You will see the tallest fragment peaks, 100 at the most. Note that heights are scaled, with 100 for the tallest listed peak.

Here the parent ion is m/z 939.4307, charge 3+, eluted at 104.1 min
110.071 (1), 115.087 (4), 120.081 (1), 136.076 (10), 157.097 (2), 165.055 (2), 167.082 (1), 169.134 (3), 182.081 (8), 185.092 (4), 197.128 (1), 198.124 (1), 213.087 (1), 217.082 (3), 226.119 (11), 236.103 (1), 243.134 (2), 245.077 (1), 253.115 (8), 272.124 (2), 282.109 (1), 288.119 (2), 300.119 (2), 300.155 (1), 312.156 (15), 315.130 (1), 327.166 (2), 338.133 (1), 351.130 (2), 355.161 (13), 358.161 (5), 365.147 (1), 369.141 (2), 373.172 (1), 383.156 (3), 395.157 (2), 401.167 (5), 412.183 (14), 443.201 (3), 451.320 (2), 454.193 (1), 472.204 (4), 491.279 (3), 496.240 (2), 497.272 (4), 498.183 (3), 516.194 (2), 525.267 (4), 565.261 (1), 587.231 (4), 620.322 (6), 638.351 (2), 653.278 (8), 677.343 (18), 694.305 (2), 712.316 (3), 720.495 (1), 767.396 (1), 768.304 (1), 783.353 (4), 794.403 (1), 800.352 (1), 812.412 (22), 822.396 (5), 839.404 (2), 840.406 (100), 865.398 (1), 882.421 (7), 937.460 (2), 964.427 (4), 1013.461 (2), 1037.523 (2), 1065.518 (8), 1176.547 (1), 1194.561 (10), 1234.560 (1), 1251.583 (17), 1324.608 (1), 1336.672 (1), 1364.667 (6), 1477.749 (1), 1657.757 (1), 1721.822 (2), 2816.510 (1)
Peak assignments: 182.08 (y1 +Y), 253.12 (y2 +A), 653.28 (y6), 768.30 (y7 +D), 964.43 (y9 +PV), 491.28 (b2 +[TMTpro]-GE), 620.32 (b3 +E), 677.34 (b4 +G), 840.41 (b5 +Y), 937.46 (b6 +P), 1065.52 (b7 +Q), 1194.56 (b8 +E), 1251.58 (b9 +G), 1364.67 (b10 +I), 1477.75 (b11 +L), 1721.82 (b13 +ED), 822.40 (b5-H2O), 1176.55 (b8-H2O), 1234.56 (b9-NH3), 812.41 (a5), 1037.52 (a7), 1336.67 (a10), 157.10 (internal-PS-CO), 167.08 (internal-PS-H2O), 169.13 (internal-PV-CO), 185.09 (internal-PS), 197.13 (internal-PV), 198.12 (internal-PQ-CO), 213.09 (internal-DP), 217.08 (internal-SE), 226.12 (internal-PQ), 243.13 (internal-LE), 245.08 (internal-ED), 272.12 (internal-PSS), 282.11 (internal-DPS-H2O), 288.12 (internal-SEA), 300.12 (internal-DPS), 300.16 (internal-EGI), 312.16 (internal-PVD), 315.13 (internal-QEG), 355.16 (internal-PQE), 358.16 (internal-LED), 401.17 (internal-PSSE), 412.18 (internal-PQEG), 472.20 (internal-PSSEA), 496.24 (internal-PVDPS), 525.27 (internal-PQEGI), 638.35 (internal-PQEGIL), 136.08 (immonium Y)
Sequence: [TMTpro]-GEEGYPQEGILEDMPVDPSSEAY
Confidence: 99%
Close rivals: n/a
PTMs: a TMTpro tag on the N-terminus
Chemical formula: C116[13C]7H183N25[15N]2O46S
Monoisotopic mass: 2815.2707 Da
Backbone bonds with an ion: 16 of 22
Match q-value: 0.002
Taxon: Rattus norvegicus
Peptide ends: one end was not made by the enzyme

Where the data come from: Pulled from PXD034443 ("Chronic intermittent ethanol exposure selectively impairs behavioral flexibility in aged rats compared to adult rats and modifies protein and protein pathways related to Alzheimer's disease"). The sample analysed here came from Rattus norvegicus. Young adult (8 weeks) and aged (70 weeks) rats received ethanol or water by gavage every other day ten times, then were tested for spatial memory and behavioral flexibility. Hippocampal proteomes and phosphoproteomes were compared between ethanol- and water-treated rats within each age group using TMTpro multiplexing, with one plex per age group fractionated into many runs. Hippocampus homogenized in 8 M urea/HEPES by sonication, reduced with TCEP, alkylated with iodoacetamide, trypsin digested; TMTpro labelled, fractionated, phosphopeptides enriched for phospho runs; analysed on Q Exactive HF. Sample details: material: hippocampus; time: young adult (8 weeks old at start); tmt mix: ethanol gavage and water gavage rats; fraction: 1. The protease used was trypsin. These spectra were measured on Q Exactive HF.